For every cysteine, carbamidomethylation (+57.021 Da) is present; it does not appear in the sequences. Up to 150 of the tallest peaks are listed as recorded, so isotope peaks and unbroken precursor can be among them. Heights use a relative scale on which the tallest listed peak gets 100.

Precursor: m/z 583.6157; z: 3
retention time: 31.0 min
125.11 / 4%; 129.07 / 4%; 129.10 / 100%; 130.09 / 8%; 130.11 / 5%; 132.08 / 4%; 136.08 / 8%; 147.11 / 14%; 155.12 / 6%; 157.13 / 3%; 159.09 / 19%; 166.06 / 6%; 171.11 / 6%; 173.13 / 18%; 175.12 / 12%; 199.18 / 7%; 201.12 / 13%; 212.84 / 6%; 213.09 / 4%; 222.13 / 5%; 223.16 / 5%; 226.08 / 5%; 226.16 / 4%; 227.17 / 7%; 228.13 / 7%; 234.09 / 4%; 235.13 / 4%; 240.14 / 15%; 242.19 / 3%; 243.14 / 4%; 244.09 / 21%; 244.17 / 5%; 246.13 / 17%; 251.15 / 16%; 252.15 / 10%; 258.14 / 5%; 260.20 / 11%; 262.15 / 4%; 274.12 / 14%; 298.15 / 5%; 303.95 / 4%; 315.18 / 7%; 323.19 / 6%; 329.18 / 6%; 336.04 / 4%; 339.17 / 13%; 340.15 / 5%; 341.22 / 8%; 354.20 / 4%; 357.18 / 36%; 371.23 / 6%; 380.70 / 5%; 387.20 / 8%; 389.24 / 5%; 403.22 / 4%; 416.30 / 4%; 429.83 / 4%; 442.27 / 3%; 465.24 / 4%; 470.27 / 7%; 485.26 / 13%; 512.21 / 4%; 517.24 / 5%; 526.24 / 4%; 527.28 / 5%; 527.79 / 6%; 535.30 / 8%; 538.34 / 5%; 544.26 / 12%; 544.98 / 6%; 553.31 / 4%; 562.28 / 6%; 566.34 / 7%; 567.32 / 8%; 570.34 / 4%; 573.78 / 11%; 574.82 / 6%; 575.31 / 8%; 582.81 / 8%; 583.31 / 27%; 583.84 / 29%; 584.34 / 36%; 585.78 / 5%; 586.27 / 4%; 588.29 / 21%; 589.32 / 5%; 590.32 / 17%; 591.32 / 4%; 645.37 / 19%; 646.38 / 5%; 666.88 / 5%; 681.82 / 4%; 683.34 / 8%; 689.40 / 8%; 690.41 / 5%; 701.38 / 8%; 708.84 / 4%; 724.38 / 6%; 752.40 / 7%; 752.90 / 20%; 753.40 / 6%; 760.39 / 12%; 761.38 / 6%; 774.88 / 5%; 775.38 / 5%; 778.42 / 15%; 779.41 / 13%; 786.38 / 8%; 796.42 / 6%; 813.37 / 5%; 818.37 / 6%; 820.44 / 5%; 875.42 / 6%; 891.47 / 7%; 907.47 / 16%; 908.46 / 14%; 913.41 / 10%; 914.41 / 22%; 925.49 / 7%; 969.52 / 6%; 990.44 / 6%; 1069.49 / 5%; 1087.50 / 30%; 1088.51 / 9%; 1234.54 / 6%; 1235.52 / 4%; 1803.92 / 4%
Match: LSWKM[Oxidation]PDDDGGDRIK, probability 0.99
PTMs: oxidation on M5; Molecular formula: C74H117N21O26S; Theoretical neutral mass: 1747.8199 Da; Bond coverage: 11 of 14; Taxon: Mus musculus; Neutral mass: 1747.825 Da
Peak labels:
  129.10 y1-H2O
  130.09 y1-NH3
  130.11 y1-H2O+i
  147.11 y1
  159.09 immonium W
  173.13 a2
  201.12 b2
  242.19 y2-H2O
  260.20 y2
  323.19 y6^2
  380.70 y7^2
  387.20 b3
  416.30 y3
  544.26 y10^2
  562.28 p-CH4SO^3
  570.34 y5-H2O
  645.37 y6
  646.38 y6+i
  681.82 y12^2
  760.39 y7
  786.38 y14-CH4SO^2
  818.37 y14^2
  875.42 y8
  1069.49 y10-H2O
  1087.50 y10
  1088.51 y10+i
  1234.54 y11

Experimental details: Organism of origin: Mus musculus. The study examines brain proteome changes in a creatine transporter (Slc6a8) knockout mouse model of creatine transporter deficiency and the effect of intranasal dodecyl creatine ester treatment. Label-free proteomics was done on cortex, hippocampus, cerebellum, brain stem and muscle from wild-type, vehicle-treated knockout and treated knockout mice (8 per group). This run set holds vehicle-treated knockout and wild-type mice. Protein cleavage by trypsin. Data were collected with HCD fragmentation on Q Exactive HF.